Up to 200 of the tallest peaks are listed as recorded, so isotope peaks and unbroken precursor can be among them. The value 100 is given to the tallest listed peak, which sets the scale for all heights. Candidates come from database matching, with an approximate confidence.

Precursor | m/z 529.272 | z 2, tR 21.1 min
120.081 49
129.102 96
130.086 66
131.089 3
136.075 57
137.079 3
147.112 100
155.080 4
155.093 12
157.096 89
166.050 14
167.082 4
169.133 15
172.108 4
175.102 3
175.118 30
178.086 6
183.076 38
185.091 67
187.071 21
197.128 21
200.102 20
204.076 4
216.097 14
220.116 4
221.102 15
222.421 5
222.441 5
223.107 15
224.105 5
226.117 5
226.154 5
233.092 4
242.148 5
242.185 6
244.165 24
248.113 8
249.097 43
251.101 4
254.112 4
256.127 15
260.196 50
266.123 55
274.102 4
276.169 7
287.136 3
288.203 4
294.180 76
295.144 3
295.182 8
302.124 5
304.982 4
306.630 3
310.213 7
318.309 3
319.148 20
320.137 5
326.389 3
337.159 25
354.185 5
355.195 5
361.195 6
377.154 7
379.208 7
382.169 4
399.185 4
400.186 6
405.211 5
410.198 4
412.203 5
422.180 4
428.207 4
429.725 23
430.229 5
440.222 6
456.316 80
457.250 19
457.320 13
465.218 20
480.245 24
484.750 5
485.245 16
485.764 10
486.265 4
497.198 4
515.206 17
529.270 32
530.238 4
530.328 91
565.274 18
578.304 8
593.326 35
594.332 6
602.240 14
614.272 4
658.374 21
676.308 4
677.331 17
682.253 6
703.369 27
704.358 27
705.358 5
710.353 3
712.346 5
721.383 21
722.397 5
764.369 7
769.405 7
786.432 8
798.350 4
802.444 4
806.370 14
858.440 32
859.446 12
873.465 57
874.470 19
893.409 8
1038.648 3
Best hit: AQHQLGEFK
Confidence: firm
Also possible: n/a
Modifications: none; Taxon: Mus musculus; Measured neutral mass: 1056.529 Da
Peak labels:
| m/z | ion |
|---|---|
| 147.112 | y1 |
| 129.102 | y1-H2O |
| 294.180 | y2 |
| 130.086 | y1-NH3 |
| 120.081 | imm(F) |
| 183.076 | b2-NH3 |
| 593.326 | y5 |
| 858.440 | y7 |
| 529.270 | p^2+ |
| 703.369 | y6-H2O |
| 704.358 | y6-NH3 |
| 337.159 | b3 |
| 480.245 | y4 |
| 429.725 | y7^2+ |
| 721.383 | y6 |
| 200.102 | b2 |
| 319.148 | b3-H2O |
| 465.218 | b4 |
| 485.245 | y8-NH3^2+ |
| 859.446 | y7 M+1 |
| 295.182 | y2 M+1 |
| 578.304 | b5 |
| 276.169 | y2-H2O |
| 764.369 | b7 |
| 379.208 | HQL internal |
| 594.332 | y5 M+1 |
| 361.195 | y6^2+ |
| 430.229 | y7^2+ M+1 |
| 484.750 | y8-H2O^2+ |
| 320.137 | b3-NH3 |
| 405.211 | y3-H2O |
| 224.105 | b4-H2O^2+ |
| 705.358 | y6-NH3 M+1 |
| 172.108 | a2 |
| 131.089 | y1-NH3 M+1 |
Probable second peptide in the scan: YSEGYPGQR (2+, m/z 528.74): y1 175.118, b2 251.101, y4 457.250, y6 677.331, y7 806.370, y8 893.409

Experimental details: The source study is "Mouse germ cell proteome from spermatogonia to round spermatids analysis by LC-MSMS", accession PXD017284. Origin (species): Mus musculus. The sample: material: male germ cells; fraction: fraction 1. enzyme=trypsin. Which instrument and fragmentation? Q Exactive HF and HCD.